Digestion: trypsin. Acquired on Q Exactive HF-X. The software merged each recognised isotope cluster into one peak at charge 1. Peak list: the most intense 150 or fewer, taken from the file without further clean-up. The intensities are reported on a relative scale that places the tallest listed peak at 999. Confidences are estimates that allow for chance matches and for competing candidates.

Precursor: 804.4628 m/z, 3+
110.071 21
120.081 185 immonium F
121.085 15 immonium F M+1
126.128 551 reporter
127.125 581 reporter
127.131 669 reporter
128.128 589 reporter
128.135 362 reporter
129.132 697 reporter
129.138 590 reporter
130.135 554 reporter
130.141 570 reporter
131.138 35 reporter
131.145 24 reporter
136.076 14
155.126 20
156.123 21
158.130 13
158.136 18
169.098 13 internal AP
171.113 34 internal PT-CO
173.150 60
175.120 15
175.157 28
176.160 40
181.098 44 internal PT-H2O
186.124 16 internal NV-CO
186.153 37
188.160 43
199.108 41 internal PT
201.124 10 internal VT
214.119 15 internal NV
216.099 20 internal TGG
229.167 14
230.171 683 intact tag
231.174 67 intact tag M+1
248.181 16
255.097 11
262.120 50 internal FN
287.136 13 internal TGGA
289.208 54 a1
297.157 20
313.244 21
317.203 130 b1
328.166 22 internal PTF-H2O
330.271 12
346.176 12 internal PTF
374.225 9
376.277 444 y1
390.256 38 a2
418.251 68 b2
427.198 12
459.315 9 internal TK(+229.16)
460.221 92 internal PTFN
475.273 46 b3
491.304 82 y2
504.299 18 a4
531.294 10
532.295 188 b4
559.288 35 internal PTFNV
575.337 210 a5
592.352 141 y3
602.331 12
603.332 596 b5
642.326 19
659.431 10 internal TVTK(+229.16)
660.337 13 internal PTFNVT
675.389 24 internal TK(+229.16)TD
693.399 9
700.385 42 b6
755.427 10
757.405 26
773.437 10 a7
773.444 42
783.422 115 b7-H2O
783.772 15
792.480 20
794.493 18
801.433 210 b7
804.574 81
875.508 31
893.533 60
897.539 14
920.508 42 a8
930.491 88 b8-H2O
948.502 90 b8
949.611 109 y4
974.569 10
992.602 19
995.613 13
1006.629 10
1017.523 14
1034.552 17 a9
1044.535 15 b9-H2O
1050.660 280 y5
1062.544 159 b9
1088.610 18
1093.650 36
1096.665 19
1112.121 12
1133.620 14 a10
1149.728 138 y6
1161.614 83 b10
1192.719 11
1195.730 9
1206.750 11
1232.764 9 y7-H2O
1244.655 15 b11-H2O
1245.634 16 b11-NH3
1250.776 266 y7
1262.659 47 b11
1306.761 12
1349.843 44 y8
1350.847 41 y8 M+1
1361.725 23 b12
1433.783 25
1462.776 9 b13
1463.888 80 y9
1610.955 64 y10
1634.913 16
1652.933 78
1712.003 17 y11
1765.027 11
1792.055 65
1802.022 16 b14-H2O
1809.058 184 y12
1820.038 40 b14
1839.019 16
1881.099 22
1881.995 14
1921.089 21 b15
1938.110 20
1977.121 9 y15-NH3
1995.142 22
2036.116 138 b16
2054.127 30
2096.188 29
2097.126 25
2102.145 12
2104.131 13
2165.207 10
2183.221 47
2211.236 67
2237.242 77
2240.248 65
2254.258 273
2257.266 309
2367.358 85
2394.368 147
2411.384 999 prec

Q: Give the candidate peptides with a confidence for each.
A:
- (+229.16)-STGGAPTFNVTVTK(+229.16)TDK(+229.16) - confident, 99%

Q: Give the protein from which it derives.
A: Profilin-1 (PFN1, P07737), residues 92 to 108.

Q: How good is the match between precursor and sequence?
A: The error is -0.4 ppm, given a calculated m/z of 804.4632.

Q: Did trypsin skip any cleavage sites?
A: 1 skipped, after K14.